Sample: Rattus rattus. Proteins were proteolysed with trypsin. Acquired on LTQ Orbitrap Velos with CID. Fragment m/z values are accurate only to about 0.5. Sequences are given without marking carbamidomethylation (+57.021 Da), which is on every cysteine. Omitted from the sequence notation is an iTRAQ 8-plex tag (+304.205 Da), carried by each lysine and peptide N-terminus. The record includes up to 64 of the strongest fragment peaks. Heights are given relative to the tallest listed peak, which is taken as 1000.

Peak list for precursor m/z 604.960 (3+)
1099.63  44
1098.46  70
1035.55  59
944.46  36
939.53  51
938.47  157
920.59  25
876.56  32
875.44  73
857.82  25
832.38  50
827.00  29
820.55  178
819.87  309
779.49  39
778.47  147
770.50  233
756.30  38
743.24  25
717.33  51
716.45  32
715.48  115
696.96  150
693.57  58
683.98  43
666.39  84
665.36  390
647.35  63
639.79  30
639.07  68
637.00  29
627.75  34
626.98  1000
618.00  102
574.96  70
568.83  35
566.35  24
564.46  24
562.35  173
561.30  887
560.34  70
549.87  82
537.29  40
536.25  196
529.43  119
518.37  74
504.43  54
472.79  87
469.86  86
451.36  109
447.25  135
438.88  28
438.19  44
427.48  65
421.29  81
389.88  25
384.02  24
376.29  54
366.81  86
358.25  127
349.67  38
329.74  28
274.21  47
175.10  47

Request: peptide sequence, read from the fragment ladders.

The neutral mass is 1811.858 Da for the 3+ precursor at m/z 604.960.

y-ion series, C-terminus onward, starting at 19.018 (water plus a proton):
y1 175.10: +156.08 = R
y2 274.21: +99.11 = V
y3 421.29: +147.08 = F
y4 536.25: +114.96 = D
y5 665.36: +129.11 = E
y6 778.47: +113.11 = L/I
y7 938.47: +160.00 = C(+57.02)
y8 1098.46: +159.99 = C(+57.02)
MH+ - last y ion: 714.41 = a gap that this step does not resolve

b series, reading in from the N-terminus, initial value a proton (1.007):
b1 376.29: +375.28 = A with the terminal +304.21
b2 447.25: +70.96 = A
b3 561.30: +114.05 = N
b5 715.48: +154.18 = tentatively G + P, order unknown
b6 875.44: +159.96 = C(+57.02)
b7 1035.55: +160.11 = C(+57.02)

What the steps support is AAN(154.18 Da)CCLEDFVR; they leave the rest open. Leu and Ile weigh the same, so both are written L.

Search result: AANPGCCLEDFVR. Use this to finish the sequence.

PG accounts for the 154.18 gap (calc. 154.074).
The peptide's calculated mass is 1811.860 Da.

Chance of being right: 99%
Explained peaks: 175.10 -> y1 | 274.21 -> y2 | 421.29 -> y3 | 536.25 -> y4 | 665.36 -> y5 | 778.47 -> y6 | 389.88 -> y6^2 | 938.47 -> y7 | 469.86 -> y7^2 | 1098.46 -> y8 | 549.87 -> y8^2 | 626.98 -> y10^2 | 683.98 -> y11^2 | 376.29 -> b1 | 447.25 -> b2 | 561.30 -> b3 | 715.48 -> b5 | 358.25 -> b5^2 | 875.44 -> b6 | 1035.55 -> b7 | 574.96 -> b8^2 | 696.96 -> b10^2 | 770.50 -> b11^2 | 819.87 -> b12^2 | 647.35 -> y5-H2O | 618.00 -> y10-H2O^2 | 537.29 -> y4 M+1 | 562.35 -> b3 M+1 | 666.39 -> y5 M+1 | 716.45 -> b5 M+1 | 779.49 -> y6 M+1 | 876.56 -> b6 M+1 | 939.53 -> y7 M+1 | 1099.63 -> y8 M+1